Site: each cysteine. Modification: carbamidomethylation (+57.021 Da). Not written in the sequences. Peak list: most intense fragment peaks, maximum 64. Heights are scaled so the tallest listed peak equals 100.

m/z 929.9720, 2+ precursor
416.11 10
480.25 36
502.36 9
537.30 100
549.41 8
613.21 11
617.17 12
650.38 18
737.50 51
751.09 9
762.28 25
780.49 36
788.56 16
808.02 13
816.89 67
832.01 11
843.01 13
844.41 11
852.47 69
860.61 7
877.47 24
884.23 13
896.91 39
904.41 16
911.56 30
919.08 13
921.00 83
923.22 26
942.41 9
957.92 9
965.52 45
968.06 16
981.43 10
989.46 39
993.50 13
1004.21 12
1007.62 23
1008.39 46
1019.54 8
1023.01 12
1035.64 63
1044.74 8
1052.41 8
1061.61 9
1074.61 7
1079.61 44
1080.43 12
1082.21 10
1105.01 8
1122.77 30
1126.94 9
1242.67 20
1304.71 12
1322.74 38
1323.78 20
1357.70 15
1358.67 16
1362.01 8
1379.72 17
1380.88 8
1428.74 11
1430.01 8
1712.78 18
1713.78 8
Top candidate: IIGFADYNIDSIGSM[Oxidation]VK (confidence 0.99)
PTMs: oxidation on M15; Formula: C83H131N19O27S; Calculated mass: 1857.9183 Da; Intensity explained: 58%; Bonds covered: 13 of 16; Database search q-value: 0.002
Assignments:
416.11 10 ?
480.25 36 y4
502.36 9 b5
537.30 100 y5
549.41 8 ?
613.21 11 ?
617.17 12 ?
650.38 18 y6
737.50 51 y7
751.09 9 ?
762.28 25 ?
780.49 36 b7
788.56 16 y14^2
808.02 13 ?
816.89 67 y15^2
832.01 11 ?
843.01 13 ?
844.41 11 ?
852.47 69 y8
860.61 7 ?
877.47 24 b8-NH3
884.23 13 ?
896.91 39 ?
904.41 16 ?
911.56 30 ?
919.08 13 ?
921.00 83 precursor-H2O^2
923.22 26 ?
942.41 9 ?
957.92 9 ?
965.52 45 y9
968.06 16 ?
981.43 10 ?
989.46 39 ?
993.50 13 ?
1004.21 12 ?
1007.62 23 b9
1008.39 46 ?
1019.54 8 ?
1023.01 12 ?
1035.64 63 ?
1044.74 8 ?
1052.41 8 ?
1061.61 9 y10-H2O
1074.61 7 ?
1079.61 44 y10
1080.43 12 y10 iso1
1082.21 10 ?
1105.01 8 ?
1122.77 30 ?
1126.94 9 ?
1242.67 20 y11
1304.71 12 b12-H2O
1322.74 38 b12
1323.78 20 b12 iso1
1357.70 15 y12
1358.67 16 y12 iso1
1362.01 8 ?
1379.72 17 b13
1380.88 8 b13 iso1
1428.74 11 y13
1430.01 8 ?
1712.78 18 b16
1713.78 8 b16 iso1

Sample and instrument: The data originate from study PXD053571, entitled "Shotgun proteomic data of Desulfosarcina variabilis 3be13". The biological material was derived from Desulfosarcina variabilis str. Montpellier. Desulfosarcina variabilis 3be13, a sulfate-reducing bacterium, was grown on different organic substrates and analysed by shotgun proteomics. The design compares protein abundance across substrate adaptation conditions with biological replicates. The digestion used trypsin. Instrument: Bruker Daltonics amaZon series. Expect fragment mass errors of up to 0.5 m/z.